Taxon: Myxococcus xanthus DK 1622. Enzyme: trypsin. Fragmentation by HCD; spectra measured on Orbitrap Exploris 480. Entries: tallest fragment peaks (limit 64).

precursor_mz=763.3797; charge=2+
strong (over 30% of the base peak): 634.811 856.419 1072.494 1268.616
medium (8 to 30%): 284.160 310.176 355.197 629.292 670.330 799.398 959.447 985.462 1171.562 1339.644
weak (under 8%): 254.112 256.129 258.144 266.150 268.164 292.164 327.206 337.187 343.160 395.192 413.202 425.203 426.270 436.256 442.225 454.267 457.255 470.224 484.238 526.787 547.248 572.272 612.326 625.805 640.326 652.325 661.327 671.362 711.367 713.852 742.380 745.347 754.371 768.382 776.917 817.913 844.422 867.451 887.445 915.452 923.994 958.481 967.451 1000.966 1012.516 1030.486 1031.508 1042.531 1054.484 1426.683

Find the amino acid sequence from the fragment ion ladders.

Precursor record: m/z 763.3797 | charge 2+ | neutral mass 1524.745 Da.

y ladder, starting at 19.018 for water plus a proton, read from the C-terminus:
y2 310.176: +291.158 = a mass that would fit K + Y
y3 425.203: +115.027 = D
y4 572.272: +147.069 = F
y5 629.292: +57.020 = G
y6 742.380: +113.088 = L/I
y7 799.398: +57.018 = G
y8 856.419: +57.021 = G
y9 985.462: +129.043 = E
y10 1072.494: +87.032 = S
y11 1171.562: +99.068 = V
y12 1268.616: +97.054 = P
y13 1339.644: +71.028 = A
y14 1426.683: +87.039 = S
From the end of the y ladder to the whole peptide (MH+): 99.07 = V

b ions in order from the N-terminus, measured from a proton (1.007):
b(n) 258.144: +257.137 = a mass that would fit E + K, or R + T
b(n) 355.197: +97.053 = P
b(n) 454.267: +99.070 = V

What the steps support is VSAPVSEGGLGFD<gap 291.158>; they leave the rest open. Read L as L or I.

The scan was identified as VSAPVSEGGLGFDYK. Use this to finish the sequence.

The gap of 291.158 is YK, calculated 291.158.
Total: 1524.746 Da calculated, 1524.745 Da from the precursor.

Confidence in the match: 0.99
Annotated peaks:
634.81 y12++
1072.49 y10
1268.62 y12
856.42 y8
310.18 y2
1171.56 y11
985.46 y9
629.29 y5
355.20 b4
799.40 y7
1339.64 y13
284.16 int(PVS)
625.81 y12-H2O++
1426.68 y14
425.20 y3
337.19 b4-H2O
413.20 int(PVSE)
742.38 y6
268.16 int(APV)
572.27 y4
713.85 y14++
1054.48 y10-H2O
436.26 b5-H2O
266.15 int(PVS-H2O)
967.45 y9-H2O
256.13 int(SAP)
426.27 a5
470.22 int(PVSEG)
454.27 b5
258.14 b3
754.37 p-H2O++
652.33 b7-H2O
661.33 y13-H2O++
292.16 y2-H2O